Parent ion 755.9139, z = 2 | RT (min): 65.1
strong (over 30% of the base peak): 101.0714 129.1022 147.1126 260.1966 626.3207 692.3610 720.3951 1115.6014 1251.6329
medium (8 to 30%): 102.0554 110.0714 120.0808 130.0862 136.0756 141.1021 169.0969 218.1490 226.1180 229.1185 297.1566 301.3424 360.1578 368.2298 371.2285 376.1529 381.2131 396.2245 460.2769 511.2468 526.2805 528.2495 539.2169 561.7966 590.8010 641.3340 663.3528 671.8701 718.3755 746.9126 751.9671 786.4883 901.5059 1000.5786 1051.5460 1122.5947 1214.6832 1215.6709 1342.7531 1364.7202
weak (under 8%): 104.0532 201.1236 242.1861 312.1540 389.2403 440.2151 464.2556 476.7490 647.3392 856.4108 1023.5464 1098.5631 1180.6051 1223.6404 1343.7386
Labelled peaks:
m/z 147.1126: y1 +K
m/z 260.1966: y2 +L
m/z 389.2403: y3 +E
m/z 460.2769: y4 +A
m/z 786.4883: y7 +RAV
m/z 901.5059: y8 +D
m/z 1000.5786: y9 +V
m/z 1115.6014: y10 +D
m/z 1214.6832: y11 +V
m/z 671.8701: y12(2+) +Q
m/z 720.3951: y13(2+) +P
m/z 169.0969: b2 +AP
m/z 297.1566: b3 +Q
m/z 396.2245: b4 +V
m/z 511.2468: b5 +D
m/z 476.7490: b9(2+)
m/z 1051.5460: b10 +V
m/z 526.2805: b10(2+)
m/z 1122.5947: b11 +A
m/z 561.7966: b11(2+)
m/z 1251.6329: b12 +E
m/z 626.3207: b12(2+)
m/z 1364.7202: b13 +L
m/z 129.1022: y1-H2O
m/z 130.0862: y1-NH3
m/z 242.1861: y2-H2O
m/z 371.2285: y3-H2O
m/z 663.3528: y12-NH3(2+)
m/z 141.1021: a2
m/z 368.2298: a4
m/z 1223.6404: a12
m/z 746.9126: p-H2O(2+)
m/z 226.1180: int. PQ
m/z 440.2151: int. PQVD
m/z 101.0714: imm Q
m/z 102.0554: imm E
Best hit: APQVDVDRAVAELK [99%]
PTMs: none; Formula: C65H111N19O22; Intensity explained: 67%; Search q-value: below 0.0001; Neutral mass: 1509.813 Da; Residues whose order the peaks leave open: R8-A9

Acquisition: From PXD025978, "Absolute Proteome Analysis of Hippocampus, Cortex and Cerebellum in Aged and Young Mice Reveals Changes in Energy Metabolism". Sampled organism(s): Mus musculus. Recorded for this sample: strain: C57BL/10J; extract: SDS lysate, MED FASP LysC and trypsin digest. Proteolysis: trypsin. Fragmentation was carried out by HCD, with Q Exactive HF as the instrument.